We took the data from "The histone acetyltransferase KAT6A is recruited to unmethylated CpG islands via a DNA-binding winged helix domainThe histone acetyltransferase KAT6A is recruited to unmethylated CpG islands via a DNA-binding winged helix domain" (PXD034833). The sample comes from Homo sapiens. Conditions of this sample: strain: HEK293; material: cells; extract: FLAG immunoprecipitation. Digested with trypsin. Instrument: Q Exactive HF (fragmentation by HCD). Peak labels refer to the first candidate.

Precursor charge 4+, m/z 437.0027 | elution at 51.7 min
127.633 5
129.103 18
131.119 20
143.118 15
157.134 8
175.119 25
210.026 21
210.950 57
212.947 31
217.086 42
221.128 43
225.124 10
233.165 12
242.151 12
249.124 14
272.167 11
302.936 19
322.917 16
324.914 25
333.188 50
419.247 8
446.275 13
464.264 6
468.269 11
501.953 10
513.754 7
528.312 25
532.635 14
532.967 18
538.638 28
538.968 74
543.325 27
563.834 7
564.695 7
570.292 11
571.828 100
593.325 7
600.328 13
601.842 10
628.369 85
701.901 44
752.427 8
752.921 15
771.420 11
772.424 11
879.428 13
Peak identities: 175.119 y(1); 221.128 internal-TF-CO; 225.124 b(2)-NH3; 242.151 b(2); 249.124 internal-TF; 272.167 y(5)(2+); 333.188 y(3); 419.247 y(11)(3+); 446.275 y(4); 464.264 y(8)(2+); 468.269 y(12)(3+); 501.953 y(13)(3+); 528.312 y(9)(2+); 543.325 y(5); 571.828 y(10)(2+); 593.325 b(10)-NH3(2+); 601.842 b(10)(2+); 628.369 y(11)(2+); 701.901 y(12)(2+); 752.427 y(13)(2+); 771.420 y(7)
ID: LQTFLSKRPMPLSAR, 99%
Modifications: none | Molecular formula: C78H133N23O20S | Bond coverage: 11 of 14 | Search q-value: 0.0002 | Protein match: General transcription factor 3C polypeptide 1 (GTF3C1, Q12789) | Measured neutral mass: 1743.982 Da | Order not shown by the fragments: L1-Q2, P9-M10, S13-A14